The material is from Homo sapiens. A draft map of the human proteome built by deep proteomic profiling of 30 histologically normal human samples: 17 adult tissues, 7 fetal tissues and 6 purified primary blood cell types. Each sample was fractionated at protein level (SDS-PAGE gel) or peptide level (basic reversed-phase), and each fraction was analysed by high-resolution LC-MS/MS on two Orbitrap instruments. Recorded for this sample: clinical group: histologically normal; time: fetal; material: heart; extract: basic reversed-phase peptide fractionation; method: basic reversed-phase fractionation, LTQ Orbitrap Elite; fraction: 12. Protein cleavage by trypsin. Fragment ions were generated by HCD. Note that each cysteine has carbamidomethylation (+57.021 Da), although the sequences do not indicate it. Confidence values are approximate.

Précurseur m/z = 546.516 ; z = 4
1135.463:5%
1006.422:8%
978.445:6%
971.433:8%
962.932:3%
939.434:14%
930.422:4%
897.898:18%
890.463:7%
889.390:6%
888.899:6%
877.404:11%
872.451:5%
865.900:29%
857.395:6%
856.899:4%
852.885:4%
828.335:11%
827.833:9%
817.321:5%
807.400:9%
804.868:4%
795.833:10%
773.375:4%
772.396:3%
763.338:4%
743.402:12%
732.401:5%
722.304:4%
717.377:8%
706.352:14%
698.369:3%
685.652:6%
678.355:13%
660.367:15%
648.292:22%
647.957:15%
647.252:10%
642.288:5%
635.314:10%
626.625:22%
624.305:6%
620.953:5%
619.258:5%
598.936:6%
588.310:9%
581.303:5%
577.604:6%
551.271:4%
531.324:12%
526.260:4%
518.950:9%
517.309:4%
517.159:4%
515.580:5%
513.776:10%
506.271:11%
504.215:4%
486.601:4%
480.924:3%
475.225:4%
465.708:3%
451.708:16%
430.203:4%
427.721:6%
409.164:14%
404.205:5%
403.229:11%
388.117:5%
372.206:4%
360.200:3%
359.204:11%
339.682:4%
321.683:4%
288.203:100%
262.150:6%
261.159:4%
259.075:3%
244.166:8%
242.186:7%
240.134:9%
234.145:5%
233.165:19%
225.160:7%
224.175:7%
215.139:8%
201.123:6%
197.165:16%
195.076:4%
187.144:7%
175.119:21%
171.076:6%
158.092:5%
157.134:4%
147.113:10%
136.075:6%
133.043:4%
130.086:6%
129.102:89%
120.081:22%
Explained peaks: y2 = 288.203 | y15-64^2+ = 865.900 | immonium F = 120.081 | y16^3+ M+1 = 648.292 | y1 = 175.119 | y15^2+ = 897.898 | y16^3+ = 647.957 | y5 = 660.367 | y16-64^2+ = 939.434 | y4 = 531.324 | y6-64 = 743.402 | y3 = 403.229 | y6 = 807.400 | y16^2+ = 971.433 | b2-17 = 225.160 | b2-18 = 224.175 | b2 = 242.186 | y17^3+ = 685.652 | b11^2+ = 624.305 | y15-18^2+ = 888.899 | y15-17^2+ = 889.390 | y15^3+ = 598.936 | y1-17 = 158.092 | y7-64 = 872.451 | y6^2+ = 404.205 | internal GESR = 430.203 | y13^2+ = 804.868 | y5-18^2+ = 321.683 | y6-64^2+ = 372.206 | b10-17^2+ = 551.271
Ranking:
1. KLFGESRGENEEM[+15.9949]EKDLR, very strong
Intensity explained: 41%; Source protein: Laminin subunit alpha-2 (LAMA2, P24043); Location: 1756-1773; Order not shown by the fragments: G4-E5, S6-E11